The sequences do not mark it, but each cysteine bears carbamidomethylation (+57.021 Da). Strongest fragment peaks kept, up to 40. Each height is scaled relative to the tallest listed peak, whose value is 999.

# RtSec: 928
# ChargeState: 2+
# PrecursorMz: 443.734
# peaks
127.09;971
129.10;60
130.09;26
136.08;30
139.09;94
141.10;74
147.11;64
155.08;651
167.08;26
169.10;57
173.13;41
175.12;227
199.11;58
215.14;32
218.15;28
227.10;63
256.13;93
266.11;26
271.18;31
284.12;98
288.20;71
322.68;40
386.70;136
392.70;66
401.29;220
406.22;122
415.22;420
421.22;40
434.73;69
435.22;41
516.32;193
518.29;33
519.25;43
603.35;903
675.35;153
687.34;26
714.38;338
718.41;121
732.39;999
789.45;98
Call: GPESDLIR (very strong, 99%)
PTMs: none
Calculated mass: 885.4556 Da
Cleavages seen: 7 of 7
Observed mass: 885.453 Da
Residues whose order the peaks leave open: none
Fragment annotation: 127.09 = a2, 155.08 = b2, 175.12 = y1, 199.11 = int. PE-CO, 227.10 = int. PE, 256.13 = a3, 266.11 = b3-H2O, 271.18 = y2-NH3, 284.12 = b3, 288.20 = y2, 401.29 = y3, 406.22 = y7-H2O 2+, 415.22 = y7 2+, 434.73 = precursor-H2O 2+, 435.22 = precursor-NH3 2+, 516.32 = y4, 603.35 = y5, 714.38 = y6-H2O, 732.39 = y6

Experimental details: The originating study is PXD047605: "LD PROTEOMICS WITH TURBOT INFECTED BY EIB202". Sample: Scophthalmus maximus. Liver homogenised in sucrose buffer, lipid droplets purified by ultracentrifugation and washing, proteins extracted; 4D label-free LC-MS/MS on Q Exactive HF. Recorded for this sample: material: liver lipid droplets; time: 48 hours post-injection; treatment: PBS injection (control). Peptides were generated by digestion with trypsin. Acquired on Q Exactive HF with HCD.